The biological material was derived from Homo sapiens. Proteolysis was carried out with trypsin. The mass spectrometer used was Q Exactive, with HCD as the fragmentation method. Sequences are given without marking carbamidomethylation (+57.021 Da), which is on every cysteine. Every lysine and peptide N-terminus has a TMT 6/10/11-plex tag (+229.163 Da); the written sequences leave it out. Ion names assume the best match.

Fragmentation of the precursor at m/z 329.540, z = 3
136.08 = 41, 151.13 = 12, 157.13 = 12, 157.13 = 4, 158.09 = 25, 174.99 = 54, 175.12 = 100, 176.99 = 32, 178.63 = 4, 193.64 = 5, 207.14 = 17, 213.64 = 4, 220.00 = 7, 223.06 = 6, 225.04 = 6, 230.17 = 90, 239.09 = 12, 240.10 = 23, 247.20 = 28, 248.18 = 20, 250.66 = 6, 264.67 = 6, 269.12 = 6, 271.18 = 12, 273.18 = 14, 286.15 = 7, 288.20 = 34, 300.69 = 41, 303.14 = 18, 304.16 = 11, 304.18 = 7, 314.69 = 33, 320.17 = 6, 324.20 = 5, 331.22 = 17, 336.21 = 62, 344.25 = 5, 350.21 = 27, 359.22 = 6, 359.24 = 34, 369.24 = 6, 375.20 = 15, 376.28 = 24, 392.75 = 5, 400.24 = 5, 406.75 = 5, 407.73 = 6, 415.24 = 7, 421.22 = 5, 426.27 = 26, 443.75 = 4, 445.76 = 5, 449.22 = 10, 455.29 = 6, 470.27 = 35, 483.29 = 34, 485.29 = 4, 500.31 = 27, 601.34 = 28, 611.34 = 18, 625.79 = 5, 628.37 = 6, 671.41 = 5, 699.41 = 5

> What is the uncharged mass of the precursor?
985.598 Da, from (m/z − 1.00728) × 3.

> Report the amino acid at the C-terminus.
Arginine (R)

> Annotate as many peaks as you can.
175.12 -> y1+ +R, 288.20 -> y2+ +L, 359.24 -> y3+ +A, 601.34 -> y6+ +GGQ, 193.64 -> b1++ +R, 500.31 -> b3+ +GG, 250.66 -> b3++, 628.37 -> b4+ +Q, 314.69 -> b4++, 699.41 -> b5+ +A, 350.21 -> b5++, 406.75 -> b6++ +L, 158.09 -> y1-NH3+, 271.18 -> y2-NH3+, 470.27 -> y4-NH3+, 426.27 -> b2-NH3+, 213.64 -> b2-NH3++, 483.29 -> b3-NH3+, 611.34 -> b4-NH3+, 671.41 -> a5+, 230.17 -> intact tag

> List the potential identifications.
RGGQALR
How sure: 95%
Competing matches: none close

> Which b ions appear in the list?
b1, b3, b4, b5 and b6.